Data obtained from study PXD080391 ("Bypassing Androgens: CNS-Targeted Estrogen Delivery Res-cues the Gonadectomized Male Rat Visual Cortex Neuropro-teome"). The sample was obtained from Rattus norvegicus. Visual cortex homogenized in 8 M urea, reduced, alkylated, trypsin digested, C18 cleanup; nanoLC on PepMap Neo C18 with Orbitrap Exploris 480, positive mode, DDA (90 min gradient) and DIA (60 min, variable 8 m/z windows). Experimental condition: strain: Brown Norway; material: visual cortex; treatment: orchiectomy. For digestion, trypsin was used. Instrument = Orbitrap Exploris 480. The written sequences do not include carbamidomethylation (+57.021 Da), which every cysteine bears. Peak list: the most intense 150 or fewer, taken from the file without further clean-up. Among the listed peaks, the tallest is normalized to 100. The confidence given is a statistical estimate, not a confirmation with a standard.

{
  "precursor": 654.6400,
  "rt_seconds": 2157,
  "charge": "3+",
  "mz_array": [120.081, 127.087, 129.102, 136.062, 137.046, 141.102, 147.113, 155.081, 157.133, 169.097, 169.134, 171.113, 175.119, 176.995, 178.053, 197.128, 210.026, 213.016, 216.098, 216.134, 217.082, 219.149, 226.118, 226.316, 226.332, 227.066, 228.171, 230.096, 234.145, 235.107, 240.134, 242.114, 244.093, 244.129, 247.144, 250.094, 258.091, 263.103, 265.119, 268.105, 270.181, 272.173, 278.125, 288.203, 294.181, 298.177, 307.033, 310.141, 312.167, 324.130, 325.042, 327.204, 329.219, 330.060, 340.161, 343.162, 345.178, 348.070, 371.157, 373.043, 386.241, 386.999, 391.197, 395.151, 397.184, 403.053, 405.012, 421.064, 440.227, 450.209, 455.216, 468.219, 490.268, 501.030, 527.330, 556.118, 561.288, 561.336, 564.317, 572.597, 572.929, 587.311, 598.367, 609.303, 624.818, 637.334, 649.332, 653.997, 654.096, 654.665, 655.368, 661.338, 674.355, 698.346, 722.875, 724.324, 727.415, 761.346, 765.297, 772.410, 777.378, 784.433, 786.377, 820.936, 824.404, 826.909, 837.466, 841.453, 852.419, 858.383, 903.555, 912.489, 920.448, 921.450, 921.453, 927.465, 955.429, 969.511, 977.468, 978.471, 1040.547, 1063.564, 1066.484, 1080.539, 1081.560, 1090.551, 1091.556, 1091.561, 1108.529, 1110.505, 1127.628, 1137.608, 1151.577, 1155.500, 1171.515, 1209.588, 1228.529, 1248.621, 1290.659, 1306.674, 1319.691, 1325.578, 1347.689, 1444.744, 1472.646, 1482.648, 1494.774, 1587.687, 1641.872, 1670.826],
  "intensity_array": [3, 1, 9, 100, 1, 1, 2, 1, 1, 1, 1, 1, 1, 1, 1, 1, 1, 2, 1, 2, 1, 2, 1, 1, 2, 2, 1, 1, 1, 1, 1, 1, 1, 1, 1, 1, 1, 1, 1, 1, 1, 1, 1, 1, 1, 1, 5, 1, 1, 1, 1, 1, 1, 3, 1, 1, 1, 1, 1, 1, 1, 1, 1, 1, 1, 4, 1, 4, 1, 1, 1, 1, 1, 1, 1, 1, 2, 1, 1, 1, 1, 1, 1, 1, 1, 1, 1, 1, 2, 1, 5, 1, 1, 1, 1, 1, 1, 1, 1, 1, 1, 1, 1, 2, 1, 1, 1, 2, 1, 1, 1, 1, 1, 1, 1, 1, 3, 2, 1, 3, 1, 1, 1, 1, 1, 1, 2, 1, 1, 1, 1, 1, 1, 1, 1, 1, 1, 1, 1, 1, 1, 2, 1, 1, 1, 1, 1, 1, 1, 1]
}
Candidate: FVKDFPGSEPCHPTESK
Probability correct: 90%
Alternatives: none
Modified residues: only the fixed ones
Calculated mass: 1960.8989 Da
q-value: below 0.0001
Protein: Septin-4 (Septin4, A0A096MJN4)
Organism: Rattus norvegicus
Measured neutral mass: 1960.898 Da
Residues the ladder does not order: F1-V2, S8-E9, P13-E15
Fragment assignments:
- 147.113: y1
- 234.145: y2
- 561.288: y5
- 698.346: y6
- 858.383: y7
- 955.429: y8
- 1171.515: y10
- 1228.529: y11
- 1325.578: y12
- 1472.646: y13
- 1587.687: y14
- 572.597: y15+++
- 247.144: b2
- 490.268: b4
- 637.334: b5
- 129.102: y1-H2O
- 216.134: y2-H2O
- 345.178: y3-H2O
- 219.149: a2
- 120.081: F immonium
- 572.929: y15+++ isotope
Looks chimeric with: SKLGPYNEELR [z=2] - y1 175.119, y2 288.203, b3 329.219, b4 386.241, y7 920.448, y8 977.468, y9 1090.551